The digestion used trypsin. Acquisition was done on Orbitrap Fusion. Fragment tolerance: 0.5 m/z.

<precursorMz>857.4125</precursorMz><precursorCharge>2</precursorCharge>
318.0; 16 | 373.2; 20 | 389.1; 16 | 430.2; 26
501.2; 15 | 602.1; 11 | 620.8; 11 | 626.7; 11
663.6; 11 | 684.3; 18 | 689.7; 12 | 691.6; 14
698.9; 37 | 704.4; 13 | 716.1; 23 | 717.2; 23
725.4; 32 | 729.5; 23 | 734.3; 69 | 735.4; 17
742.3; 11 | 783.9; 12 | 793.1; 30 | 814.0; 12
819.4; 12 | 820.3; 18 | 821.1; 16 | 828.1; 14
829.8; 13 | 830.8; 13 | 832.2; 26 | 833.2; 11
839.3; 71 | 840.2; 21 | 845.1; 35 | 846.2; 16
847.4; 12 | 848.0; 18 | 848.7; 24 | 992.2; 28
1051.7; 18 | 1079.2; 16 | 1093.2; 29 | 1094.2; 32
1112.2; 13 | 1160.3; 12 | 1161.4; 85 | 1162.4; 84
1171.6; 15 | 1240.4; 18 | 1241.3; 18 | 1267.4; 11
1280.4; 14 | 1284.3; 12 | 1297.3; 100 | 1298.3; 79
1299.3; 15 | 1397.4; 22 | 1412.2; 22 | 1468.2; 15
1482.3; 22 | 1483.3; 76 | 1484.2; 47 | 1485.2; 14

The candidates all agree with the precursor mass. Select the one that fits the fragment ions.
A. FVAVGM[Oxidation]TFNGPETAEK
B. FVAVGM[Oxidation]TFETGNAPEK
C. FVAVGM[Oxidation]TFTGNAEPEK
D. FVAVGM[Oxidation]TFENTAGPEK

Choose D, FVAVGM[Oxidation]TFENTAGPEK. Matches (b and y ions) = 10 for A, 12 for B, 11 for C and 17 for D.

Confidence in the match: 0.99
Marked peaks:
- b(3), 318.0
- y(3), 373.2
- a(4), 389.1
- y(4), 430.2
- y(5), 501.2
- y(6), 602.1
- y(11)++, 620.8
- y(13)++, 698.9
- y(7), 716.1
- y(14)-H2O++, 725.4
- y(14)++, 734.3
- y(15)++, 783.9
- y(8)-NH3, 828.1
- y(8), 845.1
- y(8) 13C, 846.2
- prec-H2O++, 848.0
- y(9), 992.2
- y(10), 1093.2
- b(10)-H2O, 1094.2
- b(10), 1112.2
- y(11), 1240.4
- b(12)-NH3, 1267.4
- y(12)-NH3, 1280.4
- b(12), 1284.3
- y(12), 1297.3
- y(12) 13C, 1298.3